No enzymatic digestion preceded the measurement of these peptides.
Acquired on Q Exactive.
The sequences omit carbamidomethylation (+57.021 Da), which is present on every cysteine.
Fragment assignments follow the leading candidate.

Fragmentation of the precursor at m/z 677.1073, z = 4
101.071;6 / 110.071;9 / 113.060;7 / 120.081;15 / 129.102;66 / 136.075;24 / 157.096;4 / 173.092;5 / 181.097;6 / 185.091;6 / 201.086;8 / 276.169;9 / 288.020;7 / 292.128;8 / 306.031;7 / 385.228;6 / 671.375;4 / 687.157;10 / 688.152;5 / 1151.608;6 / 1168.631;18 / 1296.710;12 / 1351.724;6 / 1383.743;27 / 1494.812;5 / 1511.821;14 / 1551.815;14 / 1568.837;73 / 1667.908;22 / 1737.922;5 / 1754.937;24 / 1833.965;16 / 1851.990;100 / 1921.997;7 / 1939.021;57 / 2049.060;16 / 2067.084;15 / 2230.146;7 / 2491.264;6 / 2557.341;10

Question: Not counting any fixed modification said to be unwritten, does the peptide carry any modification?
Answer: Yes. Modification list: amidation on the C-terminus.

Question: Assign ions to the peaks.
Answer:
  385.228 y3+
  1168.631 y9+
  1511.821 y12+
  1568.837 y13+
  1667.908 y14+
  1754.937 y15+
  1851.990 y16+
  1939.021 y17+
  2067.084 y18+
  2230.146 y19+
  276.169 b2+
  671.375 y5-NH3+
  1151.608 y9-NH3+
  1551.815 y13-NH3+
  1737.922 y15-NH3+
  1833.965 y16-H2O+
  1921.997 y17-NH3+
  2049.060 y18-H2O+
  129.102 internal VG-CO
  157.096 internal VG
  173.092 internal AE-CO
  185.091 internal SP
  201.086 internal AE
  292.128 internal YQ
  101.071 imm Q
  120.081 imm F
  136.075 imm Y

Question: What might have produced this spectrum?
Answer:
1. FKAEYQSPSVGQSKGYFLFRPRN-[Amidated] - 0.98

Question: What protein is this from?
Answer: Neuromedin-U (Nmu, Q9QXK8), residues 144 to 166.

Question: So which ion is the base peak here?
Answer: The signal at m/z 1851.990 corresponds to y16+, namely the last 16 residues (PSVGQSKGYFLFRPRN), charge 1+.